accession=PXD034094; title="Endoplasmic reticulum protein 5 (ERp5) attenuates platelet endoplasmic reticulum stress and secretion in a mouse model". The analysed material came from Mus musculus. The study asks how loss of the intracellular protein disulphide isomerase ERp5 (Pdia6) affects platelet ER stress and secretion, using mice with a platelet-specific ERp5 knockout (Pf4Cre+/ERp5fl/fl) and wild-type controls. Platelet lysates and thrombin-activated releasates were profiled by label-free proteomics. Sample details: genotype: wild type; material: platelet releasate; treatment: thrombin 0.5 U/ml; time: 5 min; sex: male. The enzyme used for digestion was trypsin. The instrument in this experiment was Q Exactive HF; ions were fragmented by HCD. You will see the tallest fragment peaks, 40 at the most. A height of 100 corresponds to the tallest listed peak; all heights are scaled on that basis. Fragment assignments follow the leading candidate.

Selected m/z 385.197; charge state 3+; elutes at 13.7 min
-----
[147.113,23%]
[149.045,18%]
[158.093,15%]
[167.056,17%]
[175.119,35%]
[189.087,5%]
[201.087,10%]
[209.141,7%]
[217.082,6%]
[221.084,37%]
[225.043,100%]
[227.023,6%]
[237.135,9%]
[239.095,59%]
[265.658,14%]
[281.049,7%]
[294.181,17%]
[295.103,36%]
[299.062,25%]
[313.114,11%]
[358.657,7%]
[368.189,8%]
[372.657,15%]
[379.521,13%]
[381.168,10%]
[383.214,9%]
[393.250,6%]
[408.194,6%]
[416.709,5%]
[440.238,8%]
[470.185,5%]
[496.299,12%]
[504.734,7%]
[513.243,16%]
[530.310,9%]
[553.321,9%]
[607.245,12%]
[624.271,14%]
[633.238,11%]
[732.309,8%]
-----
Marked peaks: 147.113: y1, 265.658: y4++, 294.181: y2, 372.657: b6-NH3++, 379.521: prec-NH3+++, 381.168: b6++, 393.250: y3, 470.185: b4-NH3, 504.734: y8-NH3++, 513.243: y8++, 530.310: y4, 607.245: b5-NH3, 624.271: b5
What it could be:
#1 KDNEHHVFK: 99%
Modifications: none
Elemental formula: C51H76N16O15
Share of listed intensity explained: 25%
Backbone bonds with an ion: 5 of 8
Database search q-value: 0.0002